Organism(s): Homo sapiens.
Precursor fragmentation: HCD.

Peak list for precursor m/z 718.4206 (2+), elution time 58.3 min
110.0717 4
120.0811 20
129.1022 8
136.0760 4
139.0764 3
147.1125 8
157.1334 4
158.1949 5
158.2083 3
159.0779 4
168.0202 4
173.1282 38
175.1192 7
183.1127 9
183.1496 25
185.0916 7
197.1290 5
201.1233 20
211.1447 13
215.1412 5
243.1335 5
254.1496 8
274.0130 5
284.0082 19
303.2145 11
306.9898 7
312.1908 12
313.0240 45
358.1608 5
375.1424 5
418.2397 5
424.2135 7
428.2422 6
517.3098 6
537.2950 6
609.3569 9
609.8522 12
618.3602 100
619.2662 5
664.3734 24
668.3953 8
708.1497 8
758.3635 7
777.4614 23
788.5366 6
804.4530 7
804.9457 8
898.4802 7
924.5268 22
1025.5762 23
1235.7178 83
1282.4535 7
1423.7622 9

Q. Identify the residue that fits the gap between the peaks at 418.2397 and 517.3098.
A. Spacing 99.0701 -> valine (V), residue mass 99.0684.

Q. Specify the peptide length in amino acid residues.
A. 12 residues.

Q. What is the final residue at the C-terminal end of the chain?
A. Lysine (K).

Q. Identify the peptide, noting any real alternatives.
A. TVPLTFLFVDRK [very strong, 99%]

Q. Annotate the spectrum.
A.
ion	m/z
y1	147.1125
y2	303.2145
y3	418.2397
y4	517.3098
y5	664.3734
y6	777.4614
y7	924.5268
y8	1025.5762
y10	1235.7178
y10²⁺	618.3602
b2	201.1233
y1-H2O	129.1022
y10-H2O²⁺	609.3569
y10-NH3²⁺	609.8522
b2-H2O	183.1127
a2	173.1282
PL-CO internal	183.1496
VP internal	197.1290
PL internal	211.1447
PLT internal	312.1908
F immonium	120.0811